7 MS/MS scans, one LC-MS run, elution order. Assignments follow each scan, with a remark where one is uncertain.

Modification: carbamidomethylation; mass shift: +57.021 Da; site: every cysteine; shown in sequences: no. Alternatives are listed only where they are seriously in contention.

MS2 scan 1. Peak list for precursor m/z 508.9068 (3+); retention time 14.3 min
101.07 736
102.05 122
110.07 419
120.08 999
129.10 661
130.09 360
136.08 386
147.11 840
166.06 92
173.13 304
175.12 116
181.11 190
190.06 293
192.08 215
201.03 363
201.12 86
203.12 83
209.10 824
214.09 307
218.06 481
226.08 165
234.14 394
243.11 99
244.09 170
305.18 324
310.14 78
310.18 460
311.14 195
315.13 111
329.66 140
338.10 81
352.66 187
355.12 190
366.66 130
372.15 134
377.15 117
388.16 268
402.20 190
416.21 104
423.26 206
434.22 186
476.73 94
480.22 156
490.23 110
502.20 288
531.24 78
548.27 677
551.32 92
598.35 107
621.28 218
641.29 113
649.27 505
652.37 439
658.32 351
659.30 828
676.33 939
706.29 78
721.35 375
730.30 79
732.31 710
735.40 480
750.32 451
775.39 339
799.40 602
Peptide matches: unidentified

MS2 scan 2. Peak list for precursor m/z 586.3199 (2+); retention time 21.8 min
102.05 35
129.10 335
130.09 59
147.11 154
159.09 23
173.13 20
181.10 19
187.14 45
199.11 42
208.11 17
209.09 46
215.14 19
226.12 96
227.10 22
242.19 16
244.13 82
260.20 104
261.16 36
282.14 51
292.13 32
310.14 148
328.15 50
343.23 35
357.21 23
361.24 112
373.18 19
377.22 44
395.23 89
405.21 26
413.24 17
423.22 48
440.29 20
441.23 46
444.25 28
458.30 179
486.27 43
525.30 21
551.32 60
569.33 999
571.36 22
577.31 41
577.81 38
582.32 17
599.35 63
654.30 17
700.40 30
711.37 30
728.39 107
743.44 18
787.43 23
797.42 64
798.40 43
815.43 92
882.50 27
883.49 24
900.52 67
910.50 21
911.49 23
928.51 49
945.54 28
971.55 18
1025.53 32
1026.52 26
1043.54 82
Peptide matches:
  RSELLESLN(-17.03)K: 0.70
Peak labels:
102.05 35 immonium E
129.10 335 y1-H2O
130.09 59 y1-NH3
147.11 154 y1
159.09 23 unassigned
173.13 20 unassigned
181.10 19 unassigned
187.14 45 unassigned
199.11 42 unassigned
208.11 17 unassigned
209.09 46 unassigned
215.14 19 unassigned
226.12 96 y2-H2O
227.10 22 y2-NH3
242.19 16 unassigned
244.13 82 y2
260.20 104 unassigned
261.16 36 unassigned
282.14 51 unassigned
292.13 32 unassigned
310.14 148 unassigned
328.15 50 unassigned
343.23 35 unassigned
357.21 23 y3
361.24 112 unassigned
373.18 19 b3
377.22 44 unassigned
395.23 89 unassigned
405.21 26 unassigned
413.24 17 unassigned
423.22 48 unassigned
440.29 20 unassigned
441.23 46 unassigned
444.25 28 y4
458.30 179 unassigned
486.27 43 b4
525.30 21 unassigned
551.32 60 unassigned
569.33 999 unassigned
571.36 22 a5
577.31 41 precursor-H2O 2+
577.81 38 precursor-NH3 2+
582.32 17 b5-NH3
599.35 63 b5
654.30 17 unassigned
700.40 30 a6
711.37 30 b6-NH3
728.39 107 b6
743.44 18 unassigned
787.43 23 a7
797.42 64 b7-H2O
798.40 43 b7-NH3
815.43 92 b7
882.50 27 unassigned
883.49 24 unassigned
900.52 67 a8
910.50 21 b8-H2O
911.49 23 b8-NH3
928.51 49 b8
945.54 28 unassigned
971.55 18 unassigned
1025.53 32 b9
1026.52 26 unassigned
1043.54 82 unassigned

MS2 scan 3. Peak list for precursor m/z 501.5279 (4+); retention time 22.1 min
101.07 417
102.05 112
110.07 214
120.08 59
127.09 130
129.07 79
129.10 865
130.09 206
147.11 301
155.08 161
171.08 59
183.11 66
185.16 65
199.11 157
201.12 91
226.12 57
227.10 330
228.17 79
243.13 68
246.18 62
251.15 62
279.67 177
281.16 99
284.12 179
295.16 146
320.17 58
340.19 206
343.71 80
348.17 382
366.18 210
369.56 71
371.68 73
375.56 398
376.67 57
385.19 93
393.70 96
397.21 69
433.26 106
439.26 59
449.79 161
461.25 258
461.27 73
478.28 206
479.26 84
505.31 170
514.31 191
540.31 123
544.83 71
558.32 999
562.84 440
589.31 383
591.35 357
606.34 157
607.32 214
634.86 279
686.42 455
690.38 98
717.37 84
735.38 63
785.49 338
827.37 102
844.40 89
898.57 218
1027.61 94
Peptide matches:
  EVHLQQSGPELVKPGASVK: 0.99
Calculated mass: 2002.0847 Da; Cleavage: one end was not made by the enzyme
Peak labels:
101.07 417 immonium Q
102.05 112 a1
110.07 214 immonium H
120.08 59 unassigned
127.09 130 int. GP-CO
129.07 79 int. GA
129.10 865 y1-H2O
130.09 206 y1-NH3
147.11 301 y1
155.08 161 int. GP
171.08 59 unassigned
183.11 66 unassigned
185.16 65 unassigned
199.11 157 int. PE-CO
201.12 91 a2
226.12 57 int. PGA
227.10 330 int. PE
228.17 79 y2-H2O
243.13 68 int. EL
246.18 62 y2
251.15 62 int. HL
279.67 177 y6 2+
281.16 99 unassigned
284.12 179 int. GPE
295.16 146 b5-H2O 2+
320.17 58 unassigned
340.19 206 int. PEL
343.71 80 y7 2+
348.17 382 b3-H2O
366.18 210 b3
369.56 71 unassigned
371.68 73 unassigned
375.56 398 y11 3+
376.67 57 unassigned
385.19 93 unassigned
393.70 96 unassigned
397.21 69 int. GPEL
433.26 106 unassigned
439.26 59 int. PELV
449.79 161 y9 2+
461.25 258 b4-H2O
461.27 73 y5
478.28 206 int. VHLQ
479.26 84 b4
505.31 170 y10-H2O 2+
514.31 191 y10 2+
540.31 123 y6-H2O
544.83 71 unassigned
558.32 999 y6
562.84 440 y11 2+
589.31 383 b5-H2O
591.35 357 y12 2+
606.34 157 unassigned
607.32 214 b5
634.86 279 y13 2+
686.42 455 y7
690.38 98 y14-NH3 2+
717.37 84 b6-H2O
735.38 63 b6
785.49 338 y8
827.37 102 unassigned
844.40 89 unassigned
898.57 218 y9
1027.61 94 y10

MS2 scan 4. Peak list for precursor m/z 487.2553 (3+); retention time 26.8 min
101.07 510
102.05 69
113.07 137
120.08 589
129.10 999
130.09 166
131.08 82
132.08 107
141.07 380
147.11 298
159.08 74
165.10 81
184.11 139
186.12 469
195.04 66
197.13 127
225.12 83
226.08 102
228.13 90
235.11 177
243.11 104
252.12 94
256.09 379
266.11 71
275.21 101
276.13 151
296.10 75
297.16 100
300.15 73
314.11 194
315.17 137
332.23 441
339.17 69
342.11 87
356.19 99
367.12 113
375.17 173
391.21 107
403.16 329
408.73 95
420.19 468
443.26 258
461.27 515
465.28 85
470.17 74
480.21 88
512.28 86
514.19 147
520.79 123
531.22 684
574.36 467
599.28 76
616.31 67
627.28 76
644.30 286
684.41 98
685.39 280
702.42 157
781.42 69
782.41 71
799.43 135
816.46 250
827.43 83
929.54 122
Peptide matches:
  GTD(-18.01)FQLNQLEGKK: 0.65
  GT(-18.01)DFQLNQLEGKK: 0.20
Peak labels for the leading candidate:
101.07 510 immonium Q
102.05 69 immonium E
113.07 137 unassigned
120.08 589 immonium F
129.10 999 y1-H2O
130.09 166 y1-NH3
131.08 82 a2
132.08 107 unassigned
141.07 380 b2-H2O
147.11 298 y1
159.08 74 b2
165.10 81 unassigned
184.11 139 unassigned
186.12 469 int. GK
195.04 66 unassigned
197.13 127 unassigned
225.12 83 unassigned
226.08 102 unassigned
228.13 90 int. LN
235.11 177 unassigned
243.11 104 int. NQ
252.12 94 unassigned
256.09 379 b3
266.11 71 unassigned
275.21 101 y2
276.13 151 int. FQ
296.10 75 unassigned
297.16 100 int. EGK-H2O
300.15 73 unassigned
314.11 194 unassigned
315.17 137 int. EGK
332.23 441 y3
339.17 69 unassigned
342.11 87 unassigned
356.19 99 int. QLN
367.12 113 unassigned
375.17 173 a4
391.21 107 unassigned
403.16 329 b4
408.73 95 y7 2+
420.19 468 unassigned
443.26 258 y4-H2O
461.27 515 y4
465.28 85 y8 2+
470.17 74 unassigned
480.21 88 unassigned
512.28 86 unassigned
514.19 147 b5-NH3
520.79 123 y9-NH3 2+
531.22 684 b5
574.36 467 y5
599.28 76 unassigned
616.31 67 a6
627.28 76 b6-NH3
644.30 286 b6
684.41 98 y6-H2O
685.39 280 y6-NH3
702.42 157 y6
781.42 69 unassigned
782.41 71 unassigned
799.43 135 y7-NH3
816.46 250 y7
827.43 83 unassigned
929.54 122 y8

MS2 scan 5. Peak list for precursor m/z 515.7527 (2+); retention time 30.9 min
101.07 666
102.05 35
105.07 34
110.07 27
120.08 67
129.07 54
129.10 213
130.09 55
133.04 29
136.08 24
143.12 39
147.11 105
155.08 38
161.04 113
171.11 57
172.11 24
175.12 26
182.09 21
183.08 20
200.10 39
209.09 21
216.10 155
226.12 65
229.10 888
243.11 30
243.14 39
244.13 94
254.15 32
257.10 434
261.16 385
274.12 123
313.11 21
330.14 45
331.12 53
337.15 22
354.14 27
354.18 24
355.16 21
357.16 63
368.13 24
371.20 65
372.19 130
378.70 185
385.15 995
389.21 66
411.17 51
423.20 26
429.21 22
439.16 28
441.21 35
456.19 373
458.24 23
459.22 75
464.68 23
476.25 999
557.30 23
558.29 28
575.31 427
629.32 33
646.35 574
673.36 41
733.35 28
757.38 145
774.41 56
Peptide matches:
  CIQ(-17.03)AVSQNK: 0.65
Peak labels:
101.07 666 immonium Q
102.05 35 unassigned
105.07 34 unassigned
110.07 27 unassigned
120.08 67 unassigned
129.07 54 unassigned
129.10 213 y1-H2O
130.09 55 y1-NH3
133.04 29 a1
136.08 24 unassigned
143.12 39 int. AV-CO
147.11 105 y1
155.08 38 int. Q(-17.03)A-CO
161.04 113 unassigned
171.11 57 int. AV
172.11 24 unassigned
175.12 26 unassigned
182.09 21 unassigned
183.08 20 int. Q(-17.03)A
200.10 39 unassigned
209.09 21 unassigned
216.10 155 int. SQ
226.12 65 unassigned
229.10 888 unassigned
243.11 30 int. QN
243.14 39 y2-H2O
244.13 94 y2-NH3
254.15 32 unassigned
257.10 434 unassigned
261.16 385 y2
274.12 123 b2
313.11 21 unassigned
330.14 45 int. SQN
331.12 53 unassigned
337.15 22 unassigned
354.14 27 unassigned
354.18 24 unassigned
355.16 21 unassigned
357.16 63 a3
368.13 24 b3-NH3
371.20 65 y3-H2O
372.19 130 y3-NH3
378.70 185 unassigned
385.15 995 b3
389.21 66 y3
411.17 51 unassigned
423.20 26 unassigned
429.21 22 int. VSQN
439.16 28 b4-NH3
441.21 35 unassigned
456.19 373 b4
458.24 23 y4-H2O
459.22 75 y4-NH3
464.68 23 unassigned
476.25 999 y4
557.30 23 y5-H2O
558.29 28 y5-NH3
575.31 427 y5
629.32 33 y6-NH3
646.35 574 y6
673.36 41 unassigned
733.35 28 unassigned
757.38 145 y7
774.41 56 unassigned

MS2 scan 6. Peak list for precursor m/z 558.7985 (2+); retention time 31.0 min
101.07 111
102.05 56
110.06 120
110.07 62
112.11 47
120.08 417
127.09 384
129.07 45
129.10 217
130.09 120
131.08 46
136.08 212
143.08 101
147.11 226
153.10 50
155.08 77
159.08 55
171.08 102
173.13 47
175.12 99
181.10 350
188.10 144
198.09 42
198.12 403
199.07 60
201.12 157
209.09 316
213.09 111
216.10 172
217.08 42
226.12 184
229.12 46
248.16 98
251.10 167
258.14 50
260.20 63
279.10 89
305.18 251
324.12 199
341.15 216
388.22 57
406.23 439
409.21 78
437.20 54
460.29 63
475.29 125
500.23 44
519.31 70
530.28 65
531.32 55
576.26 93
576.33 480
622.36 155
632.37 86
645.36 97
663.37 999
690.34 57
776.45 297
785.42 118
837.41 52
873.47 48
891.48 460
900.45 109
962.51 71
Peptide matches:
  (+26.02)-QADLSGITGTK: 0.85
Calculated mass: 1115.5823 Da
Peak labels:
101.07 111 immonium Q
102.05 56 unassigned
110.06 120 unassigned
110.07 62 unassigned
112.11 47 unassigned
120.08 417 unassigned
127.09 384 a1
129.07 45 unassigned
129.10 217 y1-H2O
130.09 120 y1-NH3
131.08 46 int. TG-CO
136.08 212 unassigned
143.08 101 unassigned
147.11 226 y1
153.10 50 unassigned
155.08 77 b1
159.08 55 int. TG
171.08 102 unassigned
173.13 47 int. LS-CO
175.12 99 unassigned
181.10 350 unassigned
188.10 144 unassigned
198.09 42 unassigned
198.12 403 a2
199.07 60 unassigned
201.12 157 int. LS
209.09 316 b2-NH3
213.09 111 unassigned
216.10 172 unassigned
217.08 42 unassigned
226.12 184 b2
229.12 46 int. DL
248.16 98 y2
251.10 167 unassigned
258.14 50 int. LSG
260.20 63 unassigned
279.10 89 unassigned
305.18 251 y3
324.12 199 b3-NH3
341.15 216 b3
388.22 57 y4-H2O
406.23 439 y4
409.21 78 unassigned
437.20 54 b4-NH3
460.29 63 unassigned
475.29 125 unassigned
500.23 44 unassigned
519.31 70 y5
530.28 65 unassigned
531.32 55 unassigned
576.26 93 unassigned
576.33 480 y6
622.36 155 unassigned
632.37 86 unassigned
645.36 97 y7-H2O
663.37 999 y7
690.34 57 unassigned
776.45 297 y8
785.42 118 unassigned
837.41 52 unassigned
873.47 48 y9-H2O
891.48 460 y9
900.45 109 unassigned
962.51 71 y10

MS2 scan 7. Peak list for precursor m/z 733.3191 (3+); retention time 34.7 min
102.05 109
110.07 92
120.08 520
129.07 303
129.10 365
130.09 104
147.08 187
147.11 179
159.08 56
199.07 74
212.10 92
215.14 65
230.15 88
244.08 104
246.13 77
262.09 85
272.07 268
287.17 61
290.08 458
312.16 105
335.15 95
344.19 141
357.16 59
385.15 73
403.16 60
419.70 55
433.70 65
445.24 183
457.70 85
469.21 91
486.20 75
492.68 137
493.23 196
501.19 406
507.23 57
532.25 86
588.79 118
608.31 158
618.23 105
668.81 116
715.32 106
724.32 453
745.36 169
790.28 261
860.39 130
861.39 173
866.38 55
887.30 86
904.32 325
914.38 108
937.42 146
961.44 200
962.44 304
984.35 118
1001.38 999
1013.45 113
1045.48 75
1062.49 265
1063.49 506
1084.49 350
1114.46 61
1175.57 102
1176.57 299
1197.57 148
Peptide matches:
  FPSLHGDCVALPNGDD(-18.01)GECR: 0.25
  FPSLHGDCVALPNGDDGE(-18.01)CR: 0.10
Peak labels for the leading candidate:
102.05 109 immonium E
110.07 92 immonium H
120.08 520 immonium F
129.07 303 unassigned
129.10 365 unassigned
130.09 104 unassigned
147.08 187 unassigned
147.11 179 unassigned
159.08 56 unassigned
199.07 74 unassigned
212.10 92 unassigned
215.14 65 unassigned
230.15 88 unassigned
244.08 104 unassigned
246.13 77 unassigned
262.09 85 unassigned
272.07 268 unassigned
287.17 61 unassigned
290.08 458 unassigned
312.16 105 unassigned
335.15 95 y2
344.19 141 unassigned
357.16 59 unassigned
385.15 73 unassigned
403.16 60 unassigned
419.70 55 unassigned
433.70 65 unassigned
445.24 183 b4
457.70 85 b8 2+
469.21 91 unassigned
486.20 75 unassigned
492.68 137 y9-NH3 2+
493.23 196 unassigned
501.19 406 y9 2+
507.23 57 b9 2+
532.25 86 unassigned
588.79 118 unassigned
608.31 158 unassigned
618.23 105 y5
668.81 116 unassigned
715.32 106 unassigned
724.32 453 unassigned
745.36 169 unassigned
790.28 261 y7
860.39 130 unassigned
861.39 173 unassigned
866.38 55 unassigned
887.30 86 y8-NH3
904.32 325 y8
914.38 108 b8
937.42 146 unassigned
961.44 200 unassigned
962.44 304 unassigned
984.35 118 y9-NH3
1001.38 999 y9
1013.45 113 b9
1045.48 75 unassigned
1062.49 265 unassigned
1063.49 506 unassigned
1084.49 350 b10
1114.46 61 y10
1175.57 102 unassigned
1176.57 299 unassigned
1197.57 148 b11

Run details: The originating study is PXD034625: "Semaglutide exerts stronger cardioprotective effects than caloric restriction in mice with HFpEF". Origin (species): Mus musculus. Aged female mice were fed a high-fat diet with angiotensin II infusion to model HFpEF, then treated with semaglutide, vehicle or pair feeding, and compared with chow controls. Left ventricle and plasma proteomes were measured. Sample conditions: material: blood plasma. Protein cleavage by trypsin. Fragmentation by HCD.